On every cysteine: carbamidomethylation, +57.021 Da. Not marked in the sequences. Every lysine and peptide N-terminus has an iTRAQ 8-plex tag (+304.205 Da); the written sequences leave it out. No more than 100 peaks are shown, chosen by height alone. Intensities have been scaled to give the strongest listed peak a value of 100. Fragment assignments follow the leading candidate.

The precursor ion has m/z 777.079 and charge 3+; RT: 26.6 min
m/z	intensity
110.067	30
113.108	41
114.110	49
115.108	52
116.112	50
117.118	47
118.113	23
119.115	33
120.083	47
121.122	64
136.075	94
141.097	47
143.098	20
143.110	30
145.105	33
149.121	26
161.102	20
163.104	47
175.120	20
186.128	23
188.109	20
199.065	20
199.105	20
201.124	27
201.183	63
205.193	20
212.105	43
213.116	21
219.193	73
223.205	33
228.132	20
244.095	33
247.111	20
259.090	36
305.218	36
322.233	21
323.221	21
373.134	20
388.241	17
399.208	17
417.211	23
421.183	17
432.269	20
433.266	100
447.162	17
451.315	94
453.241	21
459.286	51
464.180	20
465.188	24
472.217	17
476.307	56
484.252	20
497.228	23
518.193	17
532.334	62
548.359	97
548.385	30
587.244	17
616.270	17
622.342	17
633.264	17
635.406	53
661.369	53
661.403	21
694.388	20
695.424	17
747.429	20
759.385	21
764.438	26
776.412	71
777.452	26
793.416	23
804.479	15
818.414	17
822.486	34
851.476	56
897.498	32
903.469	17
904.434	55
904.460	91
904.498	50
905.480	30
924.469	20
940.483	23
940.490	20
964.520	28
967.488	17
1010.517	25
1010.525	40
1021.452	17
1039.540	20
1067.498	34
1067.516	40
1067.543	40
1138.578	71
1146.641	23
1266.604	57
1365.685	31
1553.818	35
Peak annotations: 451.315 y1; 548.359 y2; 635.406 y3; 764.438 y4; 851.476 y5; 1553.818 y11; 433.266 b1; 532.334 b2; 661.369 b3; 904.460 b5; 1067.543 b6; 1138.578 b7; 1266.604 b8; 1365.685 b9; 747.429 y4-17; 940.483 y14-17^2; 759.385 b4-17; 373.134 int. EDQ; 136.075 immonium Y; 113.108 reporter; 114.110 reporter; 115.108 reporter; 116.112 reporter; 117.118 reporter; 118.113 reporter; 119.115 reporter; 121.122 reporter
Suggested sequence: QVEDQYAQVLSESPK, probability 99%
PTMs: only the fixed ones
Calculated monoisotopic mass: 2328.2423 Da
Bonds covered: 14 of 14
From protein: RRM domain-containing protein (Ahy_Scaffold1g107411, A0A444WVS5)
Protein's organism: Arachis hypogaea
Observed mass: 2328.215 Da
Order taken from the database: none

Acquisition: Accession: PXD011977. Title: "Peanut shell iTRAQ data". Derived from Arachis hypogaea. Sample details: run type: fraction series; material: shell; extract: high-pH reversed-phase peptide fraction; itraq channels: mixed treatment conditions. For digestion, trypsin was used. Acquisition was done on TripleTOF 5600.